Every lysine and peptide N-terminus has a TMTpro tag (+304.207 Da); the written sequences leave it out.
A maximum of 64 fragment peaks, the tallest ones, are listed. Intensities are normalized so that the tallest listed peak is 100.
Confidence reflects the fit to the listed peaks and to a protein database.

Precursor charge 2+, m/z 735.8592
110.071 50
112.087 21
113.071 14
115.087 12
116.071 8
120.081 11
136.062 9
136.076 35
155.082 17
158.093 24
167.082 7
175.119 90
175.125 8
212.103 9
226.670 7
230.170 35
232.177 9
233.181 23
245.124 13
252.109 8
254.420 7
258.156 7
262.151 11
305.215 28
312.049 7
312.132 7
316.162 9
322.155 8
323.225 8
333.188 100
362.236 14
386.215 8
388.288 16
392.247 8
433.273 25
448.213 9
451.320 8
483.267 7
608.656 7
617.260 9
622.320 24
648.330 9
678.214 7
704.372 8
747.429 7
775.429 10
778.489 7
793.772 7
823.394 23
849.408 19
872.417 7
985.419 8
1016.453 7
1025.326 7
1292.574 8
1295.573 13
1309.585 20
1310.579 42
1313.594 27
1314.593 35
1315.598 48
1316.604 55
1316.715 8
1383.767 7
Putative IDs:
- GMENSISDASR (99%)
Modified residues: only the fixed ones; Chemical formula: C52[13C]7H100N16[15N]2O23S; Mass error: -4.5 ppm; Share of listed intensity explained: 35%; Backbone bonds with an ion: 7 of 10; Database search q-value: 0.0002; Protein: Sickle tail protein homolog (KIAA1217, Q5T5P2); Location: 1221-1231; Species: Homo sapiens; Observed mass: 1469.704 Da; Residues whose order the peaks leave open: M2-E3, N4-S5, I6-S7
Fragment assignments: 333.188 y(3) | 175.119 y(1) | 305.215 intact tag | 622.320 b(3) | 158.093 y(1)-NH3 | 823.394 b(5) | 112.087 imm. R-NH3 | 849.408 y(8) | 362.236 b(1) | 245.124 y(2)-NH3 | 262.151 y(2) | 648.330 y(6) | 316.162 y(3)-NH3 | 448.213 y(4)

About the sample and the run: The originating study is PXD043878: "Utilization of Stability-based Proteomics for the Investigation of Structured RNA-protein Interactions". The sample under study is from Homo sapiens. Experimental condition: strain: LNCaP; material: nuclear lysate. The digesting enzyme was trypsin. Tandem mass spectra were obtained on Orbitrap Exploris 480 by means of HCD fragmentation.